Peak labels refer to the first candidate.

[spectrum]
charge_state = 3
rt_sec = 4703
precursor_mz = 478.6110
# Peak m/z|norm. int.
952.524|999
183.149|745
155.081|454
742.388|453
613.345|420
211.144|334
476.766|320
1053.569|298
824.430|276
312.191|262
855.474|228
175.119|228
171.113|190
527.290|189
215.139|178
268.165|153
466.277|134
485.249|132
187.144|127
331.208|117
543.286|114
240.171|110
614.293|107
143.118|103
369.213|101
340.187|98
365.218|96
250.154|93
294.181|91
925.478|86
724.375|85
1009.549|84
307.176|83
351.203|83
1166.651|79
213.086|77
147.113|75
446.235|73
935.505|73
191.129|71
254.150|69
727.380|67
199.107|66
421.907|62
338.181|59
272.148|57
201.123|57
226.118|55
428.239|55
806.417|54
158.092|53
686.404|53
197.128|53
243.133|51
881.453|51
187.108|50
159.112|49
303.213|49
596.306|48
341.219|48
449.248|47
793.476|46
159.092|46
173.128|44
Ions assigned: y7+ at 952.524, internal PI-CO at 183.149, internal GP at 155.081, y5+ at 742.388, y4+ at 613.345, internal PI at 211.144, y7++ at 476.766, y8+ at 1053.569, internal PIT at 312.191, y6+ at 855.474, b2+ at 171.113, y8++ at 527.290, internal IT at 215.139, b3+ at 268.165, y3+ at 466.277, internal IT-CO at 187.144, a3+ at 240.171, a2+ at 143.118, internal GPIT at 369.213, internal PLE at 340.187, b3-H2O+ at 250.154, internal PIT-H2O at 294.181, y5-H2O+ at 724.375, y4++ at 307.176, y9+ at 1166.651, y1+ at 147.113, y7-NH3+ at 935.505, internal TP at 199.107, y10+++ at 421.907, y6++ at 428.239, internal PLEFYR at 806.417, internal IT-H2O at 197.128, internal LE at 243.133, y2+ at 303.213, y3-NH3+ at 449.248
Proposed peptide: IGPITPLEFYRK (confidence 99%)
Monoisotopic mass: 1432.8078 Da
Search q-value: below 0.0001
Residues the ladder does not order: I1-G2

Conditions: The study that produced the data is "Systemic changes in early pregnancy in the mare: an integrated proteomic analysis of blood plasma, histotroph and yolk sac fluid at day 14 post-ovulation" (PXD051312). Sample organism: Equus caballus. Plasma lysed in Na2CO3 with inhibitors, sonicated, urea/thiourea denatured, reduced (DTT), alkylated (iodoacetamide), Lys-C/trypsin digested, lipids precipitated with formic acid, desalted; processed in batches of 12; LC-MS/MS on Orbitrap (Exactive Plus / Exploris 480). Protease used: trypsin. Fragmentation was carried out by HCD.